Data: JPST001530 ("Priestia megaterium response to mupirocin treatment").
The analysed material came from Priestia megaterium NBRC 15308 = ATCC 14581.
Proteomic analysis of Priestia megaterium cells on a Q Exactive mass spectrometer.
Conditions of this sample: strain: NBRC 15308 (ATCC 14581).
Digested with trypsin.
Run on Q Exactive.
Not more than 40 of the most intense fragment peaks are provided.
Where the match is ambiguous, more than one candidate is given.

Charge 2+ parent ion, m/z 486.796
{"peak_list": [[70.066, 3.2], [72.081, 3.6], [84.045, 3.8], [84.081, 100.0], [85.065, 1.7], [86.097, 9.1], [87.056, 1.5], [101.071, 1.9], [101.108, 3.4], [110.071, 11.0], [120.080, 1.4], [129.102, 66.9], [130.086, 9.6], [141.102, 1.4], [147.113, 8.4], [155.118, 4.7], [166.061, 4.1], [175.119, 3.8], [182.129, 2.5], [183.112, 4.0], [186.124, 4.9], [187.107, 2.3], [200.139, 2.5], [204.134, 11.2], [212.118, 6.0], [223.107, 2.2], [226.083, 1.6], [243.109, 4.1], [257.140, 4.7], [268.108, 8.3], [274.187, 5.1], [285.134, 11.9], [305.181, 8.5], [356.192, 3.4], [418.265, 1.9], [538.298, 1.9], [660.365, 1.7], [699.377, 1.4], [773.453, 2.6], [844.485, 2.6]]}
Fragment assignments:
mz,ion
147.113,y1
204.134,y2
305.181,y3
418.265,y4
660.365,y6
773.453,y7
844.485,y8
200.139,b2
129.102,y1-18
130.086,y1-17
186.124,y2-18
187.107,y2-17
182.129,b2-18
183.112,b2-17
538.298,b5-17
101.108,a1
356.192,internal-LNQ
84.045,immonium Q-17
84.081,immonium K-17
86.097,immonium L/I
87.056,immonium N
101.071,immonium Q
Possible identities:
1. KALNQLTGK, confident, 99%
Calculated monoisotopic mass: 971.5764 Da
Explained intensity: 76%
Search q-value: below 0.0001
Species: Priestia megaterium